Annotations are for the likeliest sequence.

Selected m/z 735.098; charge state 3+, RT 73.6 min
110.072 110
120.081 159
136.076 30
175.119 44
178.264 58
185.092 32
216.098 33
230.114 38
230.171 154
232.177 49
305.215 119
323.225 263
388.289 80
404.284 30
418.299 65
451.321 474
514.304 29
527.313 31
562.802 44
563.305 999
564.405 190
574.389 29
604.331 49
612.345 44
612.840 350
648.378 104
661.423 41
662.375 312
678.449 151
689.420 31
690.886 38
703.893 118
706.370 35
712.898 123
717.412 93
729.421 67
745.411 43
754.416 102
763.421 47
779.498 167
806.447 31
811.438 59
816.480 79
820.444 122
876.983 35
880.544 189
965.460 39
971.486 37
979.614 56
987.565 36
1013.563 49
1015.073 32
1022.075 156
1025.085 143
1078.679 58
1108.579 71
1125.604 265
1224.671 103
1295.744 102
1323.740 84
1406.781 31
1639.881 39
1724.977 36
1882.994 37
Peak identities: 451.321 -> y1 +K[TMTpro] | 564.405 -> y2 +L | 678.449 -> y3 +N | 779.498 -> y4 +T | 880.544 -> y5 +T | 979.614 -> y6 +V | 1078.679 -> y7 +V | 1125.604 -> b7 | 563.305 -> b7^2+ | 1224.671 -> b8 +V | 612.840 -> b8^2+ | 1323.740 -> b9 +V | 662.375 -> b9^2+ | 712.898 -> b10^2+ +T | 763.421 -> b11^2+ +T | 1639.881 -> b12 +N | 820.444 -> b12^2+ | 876.983 -> b13^2+ +L | 661.423 -> y3-NH3 | 648.378 -> b3-NH3 | 1108.579 -> b7-NH3 | 604.331 -> b8-NH3^2+ | 1406.781 -> b10-H2O | 703.893 -> b10-H2O^2+ | 754.416 -> b11-H2O^2+ | 811.438 -> b12-H2O^2+ | 1295.744 -> a9 | 729.421 -> precursor-NH3^3+ | 216.098 -> int TN | 120.081 -> F immonium | 305.215 -> cleaved tag
Proposed peptide: [TMTpro]-FRGPFTDVVTTNLK[TMTpro]
Posterior probability: 0.99
Runners-up: none found
Chemical formula: C89[13C]14H165N21[15N]4O27
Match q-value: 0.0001
Precursor neutral mass: 2202.272 Da
Order taken from the database: F1-D7

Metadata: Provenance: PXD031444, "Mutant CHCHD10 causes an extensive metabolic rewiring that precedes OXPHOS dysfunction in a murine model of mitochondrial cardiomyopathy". Derived from Mus musculus. Experimental condition: material: heart. Protein digestion was performed with trypsin. The peptide ions were fragmented by HCD; the mass spectrometer was Orbitrap Fusion Lumos.